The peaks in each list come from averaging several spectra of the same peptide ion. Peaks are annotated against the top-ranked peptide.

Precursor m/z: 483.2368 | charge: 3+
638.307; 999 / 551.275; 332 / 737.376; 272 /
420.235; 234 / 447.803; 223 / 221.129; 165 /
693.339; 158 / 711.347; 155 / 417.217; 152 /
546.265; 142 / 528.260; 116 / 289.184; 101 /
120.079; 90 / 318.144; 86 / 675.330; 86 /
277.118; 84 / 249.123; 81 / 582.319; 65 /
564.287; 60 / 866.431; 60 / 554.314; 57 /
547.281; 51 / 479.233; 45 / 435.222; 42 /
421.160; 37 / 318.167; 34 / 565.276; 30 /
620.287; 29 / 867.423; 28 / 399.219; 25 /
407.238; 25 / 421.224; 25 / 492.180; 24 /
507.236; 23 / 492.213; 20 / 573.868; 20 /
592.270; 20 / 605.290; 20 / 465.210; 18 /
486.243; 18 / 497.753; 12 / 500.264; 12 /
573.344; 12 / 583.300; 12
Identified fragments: y3 at 289.184; y4 at 420.235; y5 at 551.275; y6 at 638.307; y7 at 737.376; y8 at 866.431; y9++ at 507.236; b2 at 249.123; b4 at 435.222; b5 at 582.319; b6 at 711.347; y6-H2O at 620.287; b3-H2O at 318.144; b4-H2O at 417.217; b5-H2O at 564.287; b6-H2O at 693.339; a2 at 221.129; a4 at 407.238; int FE at 277.118; int SMMA at 421.160; imm. F at 120.079; y8 13C at 867.423
Proposed peptide: TFSVFEVSMMAAK
Reliability: 99%
Modifications: none
Molecular formula: C65H102N14O19S2
Residues the ladder does not order: T1-F2, S3-V4, A11-K13

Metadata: Source species: Zea mays. Fragmentation: CID.